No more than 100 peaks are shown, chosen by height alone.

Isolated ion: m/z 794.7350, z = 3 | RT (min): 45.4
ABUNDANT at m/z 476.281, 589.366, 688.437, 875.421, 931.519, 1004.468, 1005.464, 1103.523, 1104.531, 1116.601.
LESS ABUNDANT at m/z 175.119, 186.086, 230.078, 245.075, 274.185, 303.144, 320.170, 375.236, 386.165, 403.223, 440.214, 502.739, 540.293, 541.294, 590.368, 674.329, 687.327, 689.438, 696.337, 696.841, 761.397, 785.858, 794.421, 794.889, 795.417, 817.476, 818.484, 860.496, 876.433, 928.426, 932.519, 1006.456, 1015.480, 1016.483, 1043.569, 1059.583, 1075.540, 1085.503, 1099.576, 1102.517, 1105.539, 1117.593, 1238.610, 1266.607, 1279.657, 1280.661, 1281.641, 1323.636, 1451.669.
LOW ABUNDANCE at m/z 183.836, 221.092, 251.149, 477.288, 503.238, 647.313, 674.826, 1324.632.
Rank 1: YRPETLDEVYGQNEVITTVR
Certainty: 99%
Modifications: none
Chemical formula: C104H164N28O36
Mass error: -1.3 ppm
Organism: Saccharomyces cerevisiae
Observed mass: 2381.183 Da
Peaks accounted for:
- y1, 175.119
- y2, 274.185
- y3, 375.236
- y4, 476.281
- y5, 589.366
- y6, 688.437
- y7, 817.476
- y8, 931.519
- y9, 1059.583
- y10, 1116.601
- y11, 1279.657
- b2, 320.170
- b5, 647.313
- b7, 875.421
- b8, 1004.468
- b8++, 502.739
- b9, 1103.523
- b10, 1266.607
- b11, 1323.636
- b12, 1451.669
- y10-NH3, 1099.576
- b2-NH3, 303.144
- b9-H2O, 1085.503
- a9, 1075.540
- a10, 1238.610
- internal GQ, 186.086
- internal YG, 221.092
- internal DE, 245.075
- y4 13C, 477.288
- b8++ 13C, 503.238
- y5 13C, 590.368
- y6 13C, 689.438
- y7 13C, 818.484
- y8 13C, 932.519
- b8 13C, 1005.464
- b9 13C, 1104.531
- b9 13C2, 1105.539
- y11 13C, 1280.661
- b11 13C, 1324.632

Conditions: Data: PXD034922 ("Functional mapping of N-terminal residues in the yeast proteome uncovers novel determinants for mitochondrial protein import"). Sampled organism(s): Saccharomyces cerevisiae. Sample conditions: strain: BY4741; material: cells; genotype: ARD1-protein A tagged; treatment: bait Ard1p (NatA); extract: IgG affinity purification of translating ribosomes (sel-TRAP). For digestion, trypsin was used. Mass spectrometer Q Exactive, fragmentation HCD.